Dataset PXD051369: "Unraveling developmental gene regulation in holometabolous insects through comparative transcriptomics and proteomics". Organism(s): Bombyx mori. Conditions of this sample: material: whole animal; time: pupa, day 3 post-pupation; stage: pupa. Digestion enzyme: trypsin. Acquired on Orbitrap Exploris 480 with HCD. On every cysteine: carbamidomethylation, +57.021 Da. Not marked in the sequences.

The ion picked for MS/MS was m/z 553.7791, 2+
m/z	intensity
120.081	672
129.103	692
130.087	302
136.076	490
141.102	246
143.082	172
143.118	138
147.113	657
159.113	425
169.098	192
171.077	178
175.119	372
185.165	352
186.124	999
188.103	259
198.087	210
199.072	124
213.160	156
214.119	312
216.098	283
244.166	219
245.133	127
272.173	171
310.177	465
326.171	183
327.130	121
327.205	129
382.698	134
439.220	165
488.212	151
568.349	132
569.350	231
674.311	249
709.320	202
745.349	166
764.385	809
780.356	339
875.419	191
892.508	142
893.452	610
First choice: NVLATCSVDK - probable, 90%
PTMs: only the fixed ones | Formula: C45H79N13O17S | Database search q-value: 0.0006 | From protein: Glutamate-rich WD repeat-containing protein 1 (101746075, A0A8R2ASG4) | Location: 275-284 | Neutral mass: 1105.544 Da | Stretches of unproven order: N1-V2, T5-D9
Peak identities:
ion	m/z
a2	186.124
y1-H2O	129.103
y1	147.113
y8	893.452
b3-NH3	310.177
y7	780.356
b2	214.119
y1-NH3	130.087
y6	709.320
b3	327.205